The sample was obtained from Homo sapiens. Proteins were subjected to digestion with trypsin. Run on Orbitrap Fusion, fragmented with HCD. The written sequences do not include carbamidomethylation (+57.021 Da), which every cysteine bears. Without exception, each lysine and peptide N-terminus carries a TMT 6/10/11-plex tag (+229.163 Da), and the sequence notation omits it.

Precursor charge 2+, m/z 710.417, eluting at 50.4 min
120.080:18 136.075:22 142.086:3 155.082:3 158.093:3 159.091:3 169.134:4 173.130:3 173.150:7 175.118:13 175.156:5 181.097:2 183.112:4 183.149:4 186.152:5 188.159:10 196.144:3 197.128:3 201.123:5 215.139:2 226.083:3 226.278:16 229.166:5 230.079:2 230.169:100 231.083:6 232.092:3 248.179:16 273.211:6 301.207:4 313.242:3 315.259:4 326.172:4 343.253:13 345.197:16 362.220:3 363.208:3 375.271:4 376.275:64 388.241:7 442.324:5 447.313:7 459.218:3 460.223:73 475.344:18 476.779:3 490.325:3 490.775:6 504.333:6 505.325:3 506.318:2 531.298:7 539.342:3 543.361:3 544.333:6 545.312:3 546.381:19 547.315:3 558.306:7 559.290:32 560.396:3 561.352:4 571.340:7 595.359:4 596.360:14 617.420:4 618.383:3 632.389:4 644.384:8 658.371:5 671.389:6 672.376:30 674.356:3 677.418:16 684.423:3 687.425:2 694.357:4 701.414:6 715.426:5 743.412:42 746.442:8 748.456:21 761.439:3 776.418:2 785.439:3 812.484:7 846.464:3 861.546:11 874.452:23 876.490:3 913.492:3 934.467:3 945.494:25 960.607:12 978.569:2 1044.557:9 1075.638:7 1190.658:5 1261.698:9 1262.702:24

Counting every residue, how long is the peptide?
9 residues in total.

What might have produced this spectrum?
DDVLAMAVK, very strong, 99%

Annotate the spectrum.
376.275 (y1); 475.344 (y2); 546.381 (y3); 677.418 (y4); 748.456 (y5); 861.546 (y6); 960.607 (y7); 1075.638 (y8); 345.197 (b1); 460.223 (b2); 559.290 (b3); 672.376 (b4); 743.412 (b5); 874.452 (b6); 945.494 (b7); 1044.557 (b8); 531.298 (a3); 644.384 (a4); 701.414 (parent-H2O 2+); 230.169 (cleaved tag)